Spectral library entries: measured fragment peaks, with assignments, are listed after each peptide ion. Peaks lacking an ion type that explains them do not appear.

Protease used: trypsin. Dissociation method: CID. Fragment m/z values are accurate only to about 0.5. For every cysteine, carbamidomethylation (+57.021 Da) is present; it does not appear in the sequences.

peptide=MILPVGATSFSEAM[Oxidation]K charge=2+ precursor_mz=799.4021
358.08 8 b3
364.97 4 y3
554.12 4 b5
581.03 4 y5
611.28 9 b6
620.80 100 y12(2+)
677.35 60 y13(2+)
682.18 5 b7
728.06 5 y6
765.09 2 b8-H2O
790.29 9 p-H2O(2+)
870.23 3 b9
987.15 5 y9
1044.15 10 y10
1045.09 7 y10 13C
1240.28 23 y12
Est. probability: 99%